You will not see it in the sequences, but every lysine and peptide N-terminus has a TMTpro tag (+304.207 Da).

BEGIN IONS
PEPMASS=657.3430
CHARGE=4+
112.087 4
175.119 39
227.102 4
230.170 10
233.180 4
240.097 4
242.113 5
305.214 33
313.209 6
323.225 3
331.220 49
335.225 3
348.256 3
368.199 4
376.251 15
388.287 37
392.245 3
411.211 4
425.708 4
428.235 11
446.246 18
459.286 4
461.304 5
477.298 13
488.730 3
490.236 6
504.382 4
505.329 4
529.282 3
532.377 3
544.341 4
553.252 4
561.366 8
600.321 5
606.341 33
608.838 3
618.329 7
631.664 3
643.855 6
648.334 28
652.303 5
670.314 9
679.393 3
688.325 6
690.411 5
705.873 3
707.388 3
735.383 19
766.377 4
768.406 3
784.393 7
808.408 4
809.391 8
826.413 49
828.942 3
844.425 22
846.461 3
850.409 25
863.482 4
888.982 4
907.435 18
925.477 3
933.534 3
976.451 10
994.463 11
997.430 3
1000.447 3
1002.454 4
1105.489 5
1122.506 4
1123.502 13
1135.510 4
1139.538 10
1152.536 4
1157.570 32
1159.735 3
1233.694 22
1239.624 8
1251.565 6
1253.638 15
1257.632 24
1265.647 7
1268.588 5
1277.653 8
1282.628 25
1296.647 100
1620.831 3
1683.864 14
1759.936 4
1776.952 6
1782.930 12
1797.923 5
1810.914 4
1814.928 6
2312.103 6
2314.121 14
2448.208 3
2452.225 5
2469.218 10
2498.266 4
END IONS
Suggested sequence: ATEEDGSEQKVPEATN[Deamidated]RR (confidence 0.98)
PTMs: deamidation on N16; Calculated mass: 2625.3491 Da; Explained intensity: 47%; Cleavages seen: 15 of 17; Protein: Antithrombin-III (Serpinc1, P32261); Location: 63-80; Organism: Mus musculus; Residues whose order the peaks leave open: P12-E13, A14-T15
Peak assignments: 112.09 [immonium R-NH3]; 175.12 [y1+]; 305.21 [cleaved tag]; 313.21 [y2-H2O+]; 331.22 [y2+]; 348.26 [a1+]; 376.25 [b1+]; 428.24 [y3-H2O+]; 446.25 [y3+]; 459.29 [b2-H2O+]; 477.30 [b2+]; 529.28 [y4-H2O+]; 600.32 [y5-H2O+]; 606.34 [b3+]; 618.33 [y5+]; 670.31 [internal PEATN[Deamidated]R]; 679.39 [y9-H2O++]; 690.41 [internal EQK]; 707.39 [a4+]; 735.38 [b4+]; 826.41 [y7-H2O+]; 844.43 [y7+]; 850.41 [b5+]; 888.98 [y13++]; 907.44 [b6+]; 925.48 [y8-H2O+]; 976.45 [b7-H2O+]; 994.46 [b7+]; 1105.49 [b8-H2O+]; 1123.50 [b8+]; 1251.57 [b9+]; 1683.86 [b10+]; 1759.94 [y13-NH3+]; 1776.95 [y13+]; 1782.93 [b11+]; 2452.23 [b17+]

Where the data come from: Sample species: Mus musculus. enzyme=trypsin. Tandem mass spectra were obtained on Orbitrap Fusion Lumos.